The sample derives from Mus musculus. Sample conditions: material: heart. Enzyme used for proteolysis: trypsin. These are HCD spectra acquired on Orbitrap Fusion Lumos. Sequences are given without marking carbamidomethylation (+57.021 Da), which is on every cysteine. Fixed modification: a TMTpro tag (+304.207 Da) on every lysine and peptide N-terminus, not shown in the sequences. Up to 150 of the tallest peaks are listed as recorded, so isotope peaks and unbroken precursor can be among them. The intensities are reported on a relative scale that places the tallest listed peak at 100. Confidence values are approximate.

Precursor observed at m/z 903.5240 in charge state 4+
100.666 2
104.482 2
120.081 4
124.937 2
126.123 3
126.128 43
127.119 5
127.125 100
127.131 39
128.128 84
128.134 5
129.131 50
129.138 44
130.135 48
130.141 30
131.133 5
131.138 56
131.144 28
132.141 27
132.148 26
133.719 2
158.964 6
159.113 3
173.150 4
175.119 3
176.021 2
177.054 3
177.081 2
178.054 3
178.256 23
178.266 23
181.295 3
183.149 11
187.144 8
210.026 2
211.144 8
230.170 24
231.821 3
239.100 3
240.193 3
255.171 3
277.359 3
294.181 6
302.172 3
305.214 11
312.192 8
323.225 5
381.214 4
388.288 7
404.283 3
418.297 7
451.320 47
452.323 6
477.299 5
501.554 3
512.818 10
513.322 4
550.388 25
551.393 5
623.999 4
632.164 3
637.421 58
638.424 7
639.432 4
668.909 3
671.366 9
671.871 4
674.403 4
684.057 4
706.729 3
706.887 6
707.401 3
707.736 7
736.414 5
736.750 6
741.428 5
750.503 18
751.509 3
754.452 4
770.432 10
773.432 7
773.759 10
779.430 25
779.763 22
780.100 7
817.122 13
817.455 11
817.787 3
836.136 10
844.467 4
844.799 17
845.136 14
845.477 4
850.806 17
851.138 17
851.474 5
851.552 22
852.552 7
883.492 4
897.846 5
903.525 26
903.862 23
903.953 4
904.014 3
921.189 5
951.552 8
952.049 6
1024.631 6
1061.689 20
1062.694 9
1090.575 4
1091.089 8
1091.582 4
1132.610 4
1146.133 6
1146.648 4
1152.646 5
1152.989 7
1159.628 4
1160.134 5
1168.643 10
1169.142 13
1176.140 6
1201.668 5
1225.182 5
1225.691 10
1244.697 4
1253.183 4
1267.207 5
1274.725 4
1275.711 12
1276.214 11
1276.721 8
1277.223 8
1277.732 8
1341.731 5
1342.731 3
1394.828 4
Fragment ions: 127.125 reporter, 128.128 reporter, 637.421 y3, 131.138 reporter, 129.131 reporter, 130.135 reporter, 451.320 y1, 129.138 reporter, 126.128 reporter, 127.131 reporter, 130.141 reporter, 131.144 reporter, 132.141 reporter, 903.525 p++++, 132.148 reporter, 550.388 y2, 779.430 b13+++, 779.763 b13+++ M+1, 851.552 y5, 1061.689 y7, 750.503 y4, 851.138 b15+++ M+1, 850.806 b15+++, 817.122 b14+++, 1169.142 b13++ M+1, 1275.711 b15++, 1276.214 b15++ M+1, 183.149 int. PI-CO, 305.214 cleaved tag, 817.455 b14+++ M+1, 1168.643 b13++, 512.818 b4++, 1225.691 b14++ M+1, 1062.694 y7 M+1, 671.366 b6++, 1277.223 b15++ M+3, 211.144 int. PI, 951.552 b9++, 1276.721 b15++ M+2, 312.192 int. ITP, 780.100 b13+++ M+2, 707.736 b11+++ M+1, 638.424 y3 M+1, 852.552 y5 M+1, 294.181 int. ITP-H2O, 1024.631 b4, 706.887 b7++, 452.323 y1 M+1, 952.049 b9++ M+1, 736.750 b12+++ M+1, 1160.134 b13-H2O++ M+1, 128.134 reporter, 851.474 b15+++ M+2, 1225.182 b14++, 127.119 reporter, 551.393 y2 M+1, 736.414 b12+++, 477.299 b3++, 131.133 reporter, 1341.731 b6, 671.871 b6++ M+1, 513.322 b4++ M+1, 1159.628 b13-H2O++, 120.081 imm. F, 639.432 y3 M+2, 126.123 reporter, 1342.731 b6 M+1, 817.787 b14+++ M+2, 751.509 y4 M+1, 302.172 int. TIS, 707.401 b11+++
Ranking:
#1 SKEAW[Oxidation]DAGKFASEITPITISVK (75%)
#2 anything else (25%)
Measured neutral mass: 3610.067 Da